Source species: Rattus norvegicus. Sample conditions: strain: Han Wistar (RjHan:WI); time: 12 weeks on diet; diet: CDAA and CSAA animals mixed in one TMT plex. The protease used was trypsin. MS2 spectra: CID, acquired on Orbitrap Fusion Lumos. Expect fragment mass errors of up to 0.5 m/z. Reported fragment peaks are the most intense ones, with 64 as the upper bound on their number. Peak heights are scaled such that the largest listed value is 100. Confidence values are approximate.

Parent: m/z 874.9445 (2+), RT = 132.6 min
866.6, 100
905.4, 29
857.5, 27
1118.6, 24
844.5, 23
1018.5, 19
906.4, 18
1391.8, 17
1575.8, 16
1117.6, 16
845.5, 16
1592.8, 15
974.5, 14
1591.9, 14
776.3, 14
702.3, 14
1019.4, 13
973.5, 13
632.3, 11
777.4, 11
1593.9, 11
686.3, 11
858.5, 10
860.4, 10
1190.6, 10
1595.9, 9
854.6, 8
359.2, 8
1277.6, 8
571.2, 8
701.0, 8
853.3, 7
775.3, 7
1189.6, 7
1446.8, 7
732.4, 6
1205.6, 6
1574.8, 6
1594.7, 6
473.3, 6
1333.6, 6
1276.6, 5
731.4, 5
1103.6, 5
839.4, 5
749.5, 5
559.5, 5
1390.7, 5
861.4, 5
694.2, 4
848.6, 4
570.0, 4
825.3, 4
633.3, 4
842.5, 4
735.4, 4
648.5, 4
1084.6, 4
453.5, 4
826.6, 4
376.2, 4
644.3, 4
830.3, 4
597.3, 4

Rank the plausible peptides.
[TMT6plex]-ENSSEELVSQLER
Confidence: 99%

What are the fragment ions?
905.4 [b6], 844.5 [y7], 1018.5 [b7], 906.4 [b6 13C], 1117.6 [b8], 845.5 [y7 13C], 776.3 [b5], 1019.4 [b7 13C], 973.5 [y8], 632.3 [y5], 359.2 [b1], 1189.6 [y10], 1574.8 [b12], 473.3 [b2], 1276.6 [y11], 731.4 [y6], 1390.7 [y12], 633.3 [y5 13C], 1084.6 [y9-H2O]

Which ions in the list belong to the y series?
y5, y6, y7, y8, y10, y11 and y12.

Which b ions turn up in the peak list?
b1, b2, b5, b6, b7, b8 and b12.